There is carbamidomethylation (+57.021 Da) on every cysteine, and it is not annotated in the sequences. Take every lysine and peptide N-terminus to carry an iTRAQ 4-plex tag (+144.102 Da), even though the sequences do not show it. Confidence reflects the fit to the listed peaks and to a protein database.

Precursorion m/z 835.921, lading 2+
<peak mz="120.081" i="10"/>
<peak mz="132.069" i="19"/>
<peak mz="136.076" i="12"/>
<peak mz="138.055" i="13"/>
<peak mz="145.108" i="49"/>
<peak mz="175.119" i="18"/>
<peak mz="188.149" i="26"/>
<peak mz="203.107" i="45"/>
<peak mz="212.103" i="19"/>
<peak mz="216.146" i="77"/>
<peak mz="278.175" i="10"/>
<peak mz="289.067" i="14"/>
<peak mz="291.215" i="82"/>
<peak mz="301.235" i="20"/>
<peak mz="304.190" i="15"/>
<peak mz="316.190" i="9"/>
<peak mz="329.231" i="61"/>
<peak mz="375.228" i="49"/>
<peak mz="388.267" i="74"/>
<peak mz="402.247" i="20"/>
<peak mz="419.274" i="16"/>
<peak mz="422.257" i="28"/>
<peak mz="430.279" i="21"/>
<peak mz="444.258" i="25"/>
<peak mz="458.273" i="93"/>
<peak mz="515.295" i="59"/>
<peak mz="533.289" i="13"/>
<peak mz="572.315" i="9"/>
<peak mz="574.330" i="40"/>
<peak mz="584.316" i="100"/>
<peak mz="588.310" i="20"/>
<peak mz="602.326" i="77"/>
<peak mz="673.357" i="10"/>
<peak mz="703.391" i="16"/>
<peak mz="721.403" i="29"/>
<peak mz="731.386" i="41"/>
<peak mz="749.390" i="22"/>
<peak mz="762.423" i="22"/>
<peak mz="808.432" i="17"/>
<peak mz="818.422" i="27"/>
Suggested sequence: ALDSGVSTMNEMK
Confidence in the match: 0.99
Bond coverage: 6 of 12
Protein: Mitochondrial carrier homolog 2 (Mtch2, Q791V5)
Location: 207-219
Taxon: Mus musculus
Peptide ends: one end was not made by the enzyme
Fragment matches: 291.215 -> y1, 422.257 -> y2, 216.146 -> b1, 329.231 -> b2, 444.258 -> b3, 588.310 -> b5, 533.289 -> y3-H2O, 188.149 -> a1, 301.235 -> a2, 145.108 -> whole tag

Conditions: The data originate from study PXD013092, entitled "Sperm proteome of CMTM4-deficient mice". Source organism: Mus musculus. Experimental condition: material: sperm; itraq mix: Cmtm4 knockout and wild type. Cleaved with trypsin. Spectra from Q Exactive.